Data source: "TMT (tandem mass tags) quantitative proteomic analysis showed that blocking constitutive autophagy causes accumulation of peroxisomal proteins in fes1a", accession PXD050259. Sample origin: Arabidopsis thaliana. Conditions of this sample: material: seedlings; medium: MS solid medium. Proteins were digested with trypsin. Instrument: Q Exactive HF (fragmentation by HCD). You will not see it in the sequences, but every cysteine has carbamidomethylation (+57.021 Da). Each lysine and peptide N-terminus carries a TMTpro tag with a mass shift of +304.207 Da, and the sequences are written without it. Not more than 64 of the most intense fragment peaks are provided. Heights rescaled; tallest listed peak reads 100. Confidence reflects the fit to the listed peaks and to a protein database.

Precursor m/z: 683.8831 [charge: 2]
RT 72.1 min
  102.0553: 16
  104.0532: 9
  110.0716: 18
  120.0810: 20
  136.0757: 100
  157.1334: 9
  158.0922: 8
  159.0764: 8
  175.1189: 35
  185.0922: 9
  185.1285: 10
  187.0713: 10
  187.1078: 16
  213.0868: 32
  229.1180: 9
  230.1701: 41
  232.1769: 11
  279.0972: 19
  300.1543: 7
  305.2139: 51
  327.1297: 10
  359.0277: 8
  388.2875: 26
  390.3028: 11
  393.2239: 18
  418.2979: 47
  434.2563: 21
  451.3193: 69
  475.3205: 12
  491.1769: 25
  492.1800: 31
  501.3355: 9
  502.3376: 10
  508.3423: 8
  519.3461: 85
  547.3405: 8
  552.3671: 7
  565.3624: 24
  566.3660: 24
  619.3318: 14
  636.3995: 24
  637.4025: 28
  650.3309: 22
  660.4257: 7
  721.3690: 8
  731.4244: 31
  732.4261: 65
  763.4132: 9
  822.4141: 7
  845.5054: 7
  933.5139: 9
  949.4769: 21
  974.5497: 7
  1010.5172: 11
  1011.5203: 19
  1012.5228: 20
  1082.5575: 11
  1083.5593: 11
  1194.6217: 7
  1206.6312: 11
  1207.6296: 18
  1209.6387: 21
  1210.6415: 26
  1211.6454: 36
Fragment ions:
y1+ +R	175.12
y3+ +FA	393.22
y8+	933.51
b1+ +E	434.26
b3+ +NA	619.33
b4+ +L	732.43
b5+ +L	845.51
b6+ +E	974.55
y1-NH3+	158.09
imm. E	102.06
imm. F	120.08
intact tag	305.21
Peptide: ENALLEFAR (confidence 99%)
Modified residues: only the fixed ones | Monoisotopic mass: 1365.7577 Da | Backbone bonds with an ion: 6 of 8 | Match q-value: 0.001 | Order taken from the database: N2-A3, F7-A8